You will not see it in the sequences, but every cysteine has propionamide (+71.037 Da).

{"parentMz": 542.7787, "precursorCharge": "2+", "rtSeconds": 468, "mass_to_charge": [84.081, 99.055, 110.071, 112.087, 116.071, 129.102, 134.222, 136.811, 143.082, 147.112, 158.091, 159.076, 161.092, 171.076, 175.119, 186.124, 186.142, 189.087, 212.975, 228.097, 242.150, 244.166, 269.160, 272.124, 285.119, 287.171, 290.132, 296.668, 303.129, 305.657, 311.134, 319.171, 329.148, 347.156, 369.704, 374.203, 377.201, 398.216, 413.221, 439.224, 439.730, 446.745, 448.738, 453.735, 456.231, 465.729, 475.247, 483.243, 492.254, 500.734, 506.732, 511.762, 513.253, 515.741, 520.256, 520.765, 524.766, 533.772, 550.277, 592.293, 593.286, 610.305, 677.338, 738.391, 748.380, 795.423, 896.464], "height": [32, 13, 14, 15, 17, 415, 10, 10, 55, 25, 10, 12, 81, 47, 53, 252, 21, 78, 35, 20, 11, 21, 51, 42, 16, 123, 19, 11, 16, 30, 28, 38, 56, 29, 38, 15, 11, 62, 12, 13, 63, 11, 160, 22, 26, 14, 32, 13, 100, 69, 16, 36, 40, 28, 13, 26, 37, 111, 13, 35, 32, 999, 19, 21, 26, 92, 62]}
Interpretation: TSTGKPGHGSR (99%)
Monoisotopic mass: 1083.5421 Da
Bond coverage: 9 of 10
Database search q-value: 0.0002
Protein: N-acyl-aliphatic-L-amino acid amidohydrolase (ACY1, F1MR63)
Position in protein: 216-226
Protein's organism: Bos taurus
Termini: one end was not made by the enzyme
Ion assignments: 84.081 imm. K-NH3 | 110.071 imm. H | 112.087 imm. R-NH3 | 158.091 y(1)-NH3 | 159.076 internal-TG | 161.092 a(2) | 171.076 b(2)-H2O | 175.119 y(1) | 186.124 internal-GK | 189.087 b(2) | 269.160 internal-TGK-H2O | 272.124 b(3)-H2O | 287.171 internal-TGK | 290.132 b(3) | 305.657 y(6)²⁺ | 319.171 y(3) | 329.148 b(4)-H2O | 347.156 b(4) | 369.704 y(7)²⁺ | 374.203 internal-STGK | 398.216 y(8)²⁺ | 439.730 y(9)-H2O²⁺ | 448.738 y(9)²⁺ | 456.231 y(4) | 475.247 b(5) | 492.254 y(10)²⁺ | 513.253 y(5) | 533.772 precursor-H2O²⁺ | 592.293 y(6)-H2O | 610.305 y(6) | 748.380 b(8)-H2O | 795.423 y(8) | 896.464 y(9)

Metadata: The sample under study is from Bos taurus. Proteins were subjected to digestion with trypsin. The peptides were measured on Q Exactive HF.